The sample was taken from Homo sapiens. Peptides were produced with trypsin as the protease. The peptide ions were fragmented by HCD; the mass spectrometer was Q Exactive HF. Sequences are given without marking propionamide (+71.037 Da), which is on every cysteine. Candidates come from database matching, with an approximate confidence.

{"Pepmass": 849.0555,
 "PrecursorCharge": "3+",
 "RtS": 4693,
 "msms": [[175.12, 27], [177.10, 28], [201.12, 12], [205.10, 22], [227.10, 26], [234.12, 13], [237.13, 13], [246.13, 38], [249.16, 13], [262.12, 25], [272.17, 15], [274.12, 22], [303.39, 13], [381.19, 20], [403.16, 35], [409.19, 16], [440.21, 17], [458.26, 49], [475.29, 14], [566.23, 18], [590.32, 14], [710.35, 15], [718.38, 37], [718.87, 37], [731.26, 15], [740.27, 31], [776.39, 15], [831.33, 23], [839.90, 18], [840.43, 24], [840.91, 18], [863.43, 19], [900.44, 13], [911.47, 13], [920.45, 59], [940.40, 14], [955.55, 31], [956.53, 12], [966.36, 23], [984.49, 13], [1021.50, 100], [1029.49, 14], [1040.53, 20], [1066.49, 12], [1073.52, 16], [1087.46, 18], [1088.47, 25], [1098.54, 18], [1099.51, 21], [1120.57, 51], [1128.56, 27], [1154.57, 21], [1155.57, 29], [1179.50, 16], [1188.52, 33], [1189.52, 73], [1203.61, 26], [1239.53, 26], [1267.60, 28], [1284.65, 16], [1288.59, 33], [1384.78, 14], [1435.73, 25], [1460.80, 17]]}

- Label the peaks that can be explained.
  475.29 -> y4, 590.32 -> y5 +D, 776.39 -> y6 +W, 863.43 -> y7 +S, 920.45 -> y8 +G, 1021.50 -> y9 +T, 1120.57 -> y10 +V, 1267.60 -> y11 +M[Oxidation], 274.12 -> b2 +CV, 403.16 -> b3 +E, 566.23 -> b4 +Y, 740.27 -> b5 +C, 966.36 -> b7 +PE, 458.26 -> y4-NH3, 1203.61 -> y11-CH4SO, 246.13 -> a2, 440.21 -> internal PEVN

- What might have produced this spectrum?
  CVEYCPEVNVM[Oxidation]VTGSWDQTVK
Certainty: firm, 99%

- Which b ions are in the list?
  b2, b3, b4, b5 and b7.

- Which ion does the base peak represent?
  The peak at m/z 1021.50 is assigned to y9, which represents the last 9 residues (TGSWDQTVK), charge 1+.